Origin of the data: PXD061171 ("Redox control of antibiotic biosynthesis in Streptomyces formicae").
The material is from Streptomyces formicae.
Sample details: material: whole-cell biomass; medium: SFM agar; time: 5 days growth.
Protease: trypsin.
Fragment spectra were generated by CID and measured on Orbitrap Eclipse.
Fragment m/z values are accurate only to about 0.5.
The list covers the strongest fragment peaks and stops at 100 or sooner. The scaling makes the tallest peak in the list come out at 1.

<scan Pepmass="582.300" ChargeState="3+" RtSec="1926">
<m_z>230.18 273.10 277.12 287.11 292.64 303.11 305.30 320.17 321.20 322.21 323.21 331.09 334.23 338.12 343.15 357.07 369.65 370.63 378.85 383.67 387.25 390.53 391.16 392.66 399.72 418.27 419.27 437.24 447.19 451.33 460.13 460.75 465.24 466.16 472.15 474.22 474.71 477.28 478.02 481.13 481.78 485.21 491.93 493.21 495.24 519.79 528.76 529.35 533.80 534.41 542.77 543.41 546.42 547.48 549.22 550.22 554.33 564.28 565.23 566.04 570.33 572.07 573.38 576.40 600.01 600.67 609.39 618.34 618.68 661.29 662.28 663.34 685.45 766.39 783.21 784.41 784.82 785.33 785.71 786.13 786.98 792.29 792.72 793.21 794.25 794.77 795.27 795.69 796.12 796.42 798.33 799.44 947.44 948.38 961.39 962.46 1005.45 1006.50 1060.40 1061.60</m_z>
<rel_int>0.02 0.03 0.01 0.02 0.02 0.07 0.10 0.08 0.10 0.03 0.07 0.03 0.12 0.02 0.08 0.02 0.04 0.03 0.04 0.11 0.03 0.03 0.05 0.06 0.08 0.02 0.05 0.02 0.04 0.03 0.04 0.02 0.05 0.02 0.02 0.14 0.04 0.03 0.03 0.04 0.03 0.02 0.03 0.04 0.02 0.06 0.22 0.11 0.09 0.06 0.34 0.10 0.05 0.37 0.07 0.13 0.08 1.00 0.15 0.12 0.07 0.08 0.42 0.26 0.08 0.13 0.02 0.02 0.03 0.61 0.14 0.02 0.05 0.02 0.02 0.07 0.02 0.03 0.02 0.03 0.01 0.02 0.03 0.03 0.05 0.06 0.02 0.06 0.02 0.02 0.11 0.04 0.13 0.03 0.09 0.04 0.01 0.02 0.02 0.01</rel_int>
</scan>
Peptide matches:
1. [+304.2071]-AAHTVYHPAGTC[+57.0215]R (very high)
PTMs: a TMTpro tag on the N-terminus and carbamidomethylation on C12
Share of listed intensity explained: 45%
Backbone bonds with an ion: 6 of 12
Species: Streptomyces formicae
Peak annotations:
mz,ion
564.28,y5
661.29,y6
542.77,b7++
576.40,p-H2O+++
565.23,y5 isotope
474.22,b6++
662.28,y6 isotope
947.44,b6
798.33,y7
321.20,y8+++
533.80,b7-H2O++
961.39,y8
399.72,y7++
784.41,b5
419.27,a2
493.21,y4
447.19,b2
799.44,y7 isotope
962.46,y8 isotope
948.38,b6 isotope
331.09,y6++